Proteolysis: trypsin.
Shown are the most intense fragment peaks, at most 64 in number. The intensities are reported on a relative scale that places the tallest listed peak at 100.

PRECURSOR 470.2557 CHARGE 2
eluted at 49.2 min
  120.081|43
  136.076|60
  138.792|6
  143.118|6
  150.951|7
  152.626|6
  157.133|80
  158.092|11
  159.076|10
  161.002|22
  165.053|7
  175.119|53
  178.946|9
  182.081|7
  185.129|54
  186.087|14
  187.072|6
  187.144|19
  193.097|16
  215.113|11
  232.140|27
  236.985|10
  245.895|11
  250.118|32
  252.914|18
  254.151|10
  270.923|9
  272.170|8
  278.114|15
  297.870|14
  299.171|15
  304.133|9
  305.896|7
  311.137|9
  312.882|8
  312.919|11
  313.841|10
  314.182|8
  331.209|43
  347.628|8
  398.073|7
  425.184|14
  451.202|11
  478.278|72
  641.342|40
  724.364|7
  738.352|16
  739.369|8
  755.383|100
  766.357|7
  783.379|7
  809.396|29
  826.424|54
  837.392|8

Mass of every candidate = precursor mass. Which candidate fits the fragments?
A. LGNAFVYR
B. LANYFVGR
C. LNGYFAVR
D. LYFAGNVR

B
Ion types: b and y; matched: 2 for A, 9 for B, 2 for C and 2 for D.

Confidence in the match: high, 99%
Interpreted peaks: [(120.081, "imm F"), (136.076, "imm Y"), (157.133, "a2"), (158.092, "y1-NH3"), (175.119, "y1"), (185.129, "b2"), (186.087, "internal AN"), (215.113, "y2-NH3"), (232.140, "y2"), (250.118, "internal NY-CO"), (278.114, "internal NY"), (299.171, "b3"), (311.137, "internal YF"), (314.182, "y3-NH3"), (331.209, "y3"), (425.184, "internal NYF"), (478.278, "y4"), (641.342, "y5"), (738.352, "y6-NH3"), (755.383, "y6"), (809.396, "y7-NH3"), (826.424, "y7")]